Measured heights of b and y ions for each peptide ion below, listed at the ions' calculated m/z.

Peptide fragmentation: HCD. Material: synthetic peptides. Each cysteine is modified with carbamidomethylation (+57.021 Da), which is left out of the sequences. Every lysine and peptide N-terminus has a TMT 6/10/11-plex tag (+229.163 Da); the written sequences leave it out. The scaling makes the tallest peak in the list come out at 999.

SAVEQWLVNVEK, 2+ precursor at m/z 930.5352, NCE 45
317.202, 679 b1; 376.276, 519 y1; 388.239, 999 b2; 487.308, 679 b3; 505.318, 230 y2
604.387, 140 y3; 616.350, 829 b4; 718.430, 210 y4; 744.409, 969 b5; 817.498, 100 y5
930.488, 310 b6; 1043.572, 150 b7; 1116.661, 30 y7; 1142.641, 50 b8

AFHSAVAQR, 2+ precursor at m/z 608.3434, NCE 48
175.119, 869 y1; 301.207, 999 b1; 303.178, 80 y2; 336.687, 669 b4 2+; 372.206, 240 b5 2+
374.215, 200 y3; 448.276, 819 b2; 473.283, 80 y4; 544.320, 140 y5; 585.335, 280 b3
631.352, 250 y6; 672.367, 280 b4; 743.404, 230 b5; 768.411, 140 y7; 842.472, 90 b6
915.480, 90 y8

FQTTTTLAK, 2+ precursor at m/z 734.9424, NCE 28
376.276, 839 y1; 377.239, 999 b1; 447.313, 659 y2; 505.297, 689 b2; 560.397, 340 y3
606.345, 340 b3; 661.445, 380 y4; 707.393, 350 b4; 762.492, 400 y5; 808.440, 220 b5
863.540, 330 y6; 909.488, 260 b6; 964.588, 340 y7; 1022.572, 210 b7; 1092.646, 350 y8
1093.609, 480 b8

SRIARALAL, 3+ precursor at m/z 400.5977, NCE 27
132.102, 999 y1; 203.139, 577 y2; 237.155, 768 b2 2+; 272.184, 38 y5 2+; 387.260, 38 y4
407.266, 77 b5 2+; 442.785, 38 b6 2+; 499.327, 115 b7 2+; 534.846, 154 b8 2+; 543.361, 38 y5
614.398, 154 y6; 727.482, 269 y7

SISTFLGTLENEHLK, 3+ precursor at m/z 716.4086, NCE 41
313.713, 180 y3 2+; 317.202, 160 b1; 376.276, 999 y1; 430.286, 140 b2; 489.360, 709 y2
517.318, 160 b3; 556.319, 20 y7 2+; 618.366, 490 b4; 626.419, 280 y3; 755.461, 80 y4
765.434, 649 b5; 869.504, 100 y5; 878.518, 200 b6; 935.540, 230 b7; 998.547, 90 y6
1036.588, 170 b8; 1111.631, 30 y7; 1269.700, 50 y9; 1278.714, 50 b10; 1392.757, 20 b11

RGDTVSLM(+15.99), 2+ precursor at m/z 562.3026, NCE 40
166.053, 849 y1; 279.137, 150 y2; 330.187, 290 b4 2+; 366.169, 50 y3; 379.722, 280 b5 2+
386.271, 100 b1; 423.238, 999 b6 2+; 479.780, 250 b7 2+; 558.320, 240 b3; 659.367, 170 b4
758.436, 130 b5; 845.468, 420 b6

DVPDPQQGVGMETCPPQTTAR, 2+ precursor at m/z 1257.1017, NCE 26
175.119, 30 y1; 345.197, 90 b1; 444.266, 190 b2; 656.345, 999 b4; 770.416, 200 y7
881.457, 30 b6; 929.433, 50 y17 2+; 930.446, 40 y8; 1009.515, 40 b7; 1031.494, 60 y9
1035.473, 190 y19 2+; 1085.007, 80 y20 2+; 1160.536, 30 y10; 1165.605, 100 b9; 1348.598, 130 y12
1353.667, 30 b11; 1482.710, 60 b12; 1504.688, 100 y14; 1583.757, 30 b13; 1632.747, 30 y15
1743.788, 100 b14; 1857.858, 500 y17

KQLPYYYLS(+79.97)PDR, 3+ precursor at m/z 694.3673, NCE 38
175.119, 659 y1; 290.146, 20 y2; 294.218, 150 b1 2+; 358.247, 969 b2 2+; 387.199, 460 y3
414.789, 999 b3 2+; 463.315, 130 b4 2+; 544.847, 569 b5 2+; 587.428, 90 b1; 626.379, 500 b6 2+
707.910, 260 b7 2+; 715.487, 130 b2; 764.452, 40 b8 2+; 828.571, 120 b3; 1088.687, 30 b5
1251.750, 20 b6

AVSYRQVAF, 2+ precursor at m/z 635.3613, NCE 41
166.086, 290 y1; 237.123, 150 y2; 301.207, 519 b1; 400.276, 609 b2; 403.740, 609 b5 2+
464.250, 30 y4; 467.769, 170 b6 2+; 487.308, 999 b3; 517.303, 120 b7 2+; 552.822, 70 b8 2+
620.352, 110 y5; 650.371, 509 b4; 783.415, 90 y6; 806.472, 200 b5; 870.447, 180 y7
934.531, 20 b6; 969.515, 250 y8

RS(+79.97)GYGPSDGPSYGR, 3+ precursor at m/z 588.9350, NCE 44
175.119, 500 y1; 193.639, 200 b1 2+; 232.140, 100 y2; 277.138, 150 b2 2+; 290.148, 50 y5 2+
305.649, 40 b3 2+; 386.271, 70 b1; 387.181, 70 b4 2+; 395.204, 100 y3; 415.692, 100 b5 2+
464.218, 30 b6 2+; 482.236, 180 y4; 565.247, 60 b8 2+; 579.289, 180 y5; 593.758, 20 b9 2+
636.310, 999 y6; 751.337, 110 y7; 838.369, 160 y8; 935.422, 60 y9; 992.443, 60 y10
1014.461, 20 b7

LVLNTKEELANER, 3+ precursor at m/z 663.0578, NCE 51
175.119, 729 y1; 304.162, 130 y2; 343.254, 999 b1; 418.204, 60 y3; 442.323, 689 b2
489.242, 130 y4; 555.407, 240 b3; 564.381, 70 b6 2+; 602.326, 200 y5; 628.903, 60 b7 2+
669.450, 170 b4; 693.424, 50 b8 2+; 731.368, 110 y6; 770.497, 60 b5; 860.411, 70 y7

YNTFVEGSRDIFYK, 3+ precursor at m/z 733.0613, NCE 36
376.276, 999 y1; 393.234, 350 b1; 507.276, 210 b2; 539.339, 609 y2; 579.329, 50 y7 2+
607.840, 799 y8 2+; 642.333, 140 b9 2+; 672.361, 50 y9 2+; 686.407, 689 y3; 699.846, 380 b10 2+
721.896, 120 y10 2+; 755.393, 609 b4; 756.388, 320 b11 2+; 795.430, 130 y11 2+; 799.492, 370 y4
829.922, 110 b12 2+; 845.954, 110 y12 2+; 854.461, 440 b5; 902.975, 330 y13 2+; 911.454, 120 b13 2+
914.518, 200 y5; 983.504, 440 b6; 1040.525, 130 b7; 1127.557, 70 b8; 1214.673, 60 y8
1343.716, 50 y9; 1821.901, 40 b13